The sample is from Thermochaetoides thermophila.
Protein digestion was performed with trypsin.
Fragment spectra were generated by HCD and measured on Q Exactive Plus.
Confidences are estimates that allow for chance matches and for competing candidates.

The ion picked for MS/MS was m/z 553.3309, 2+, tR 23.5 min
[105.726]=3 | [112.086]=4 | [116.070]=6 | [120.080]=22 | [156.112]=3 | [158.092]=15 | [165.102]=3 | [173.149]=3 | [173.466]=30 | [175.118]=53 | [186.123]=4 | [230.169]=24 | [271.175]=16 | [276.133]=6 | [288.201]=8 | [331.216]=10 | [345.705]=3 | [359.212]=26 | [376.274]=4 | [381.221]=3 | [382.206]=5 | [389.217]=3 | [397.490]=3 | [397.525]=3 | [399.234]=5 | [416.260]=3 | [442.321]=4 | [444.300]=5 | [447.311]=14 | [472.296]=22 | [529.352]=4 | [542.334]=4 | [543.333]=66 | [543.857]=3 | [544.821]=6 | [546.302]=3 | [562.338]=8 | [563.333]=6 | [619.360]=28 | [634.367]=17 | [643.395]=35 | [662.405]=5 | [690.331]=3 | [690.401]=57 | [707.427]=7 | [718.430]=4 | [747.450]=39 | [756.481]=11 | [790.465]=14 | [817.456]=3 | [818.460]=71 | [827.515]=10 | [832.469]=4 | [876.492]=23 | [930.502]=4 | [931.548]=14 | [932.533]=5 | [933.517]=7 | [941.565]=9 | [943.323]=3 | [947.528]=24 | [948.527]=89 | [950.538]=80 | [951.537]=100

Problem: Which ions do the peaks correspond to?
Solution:
y1	175.118
y2	288.201
y3	416.260
y4	563.333
y5	634.367
y6	747.450
b1	359.212
b2	472.296
b3	543.333
b4	690.401
b5	818.460
b6	931.548
y1-NH3	158.092
y2-NH3	271.175
y3-NH3	399.234
y4-NH3	546.302
a1	331.216
a2	444.300
a4	662.405
a5	790.465
precursor-NH3++	544.821
int FQ	276.133
int FQI	389.217
immonium R-NH3	112.086
immonium F	120.080
whole tag	230.169

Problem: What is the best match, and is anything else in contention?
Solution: [+229.1629]-ELAFQIR (0.99)
Probably mixed in: [+229.1629]-LVSNLANVGDAK[+229.1629] (3+), giving y1 376.274, b2 442.321, y2 447.311, b3 529.352, y3 562.338, y4 619.360, b4 643.395, y5 718.430, b5 756.481, b6 827.515, y6 832.469, b7 941.565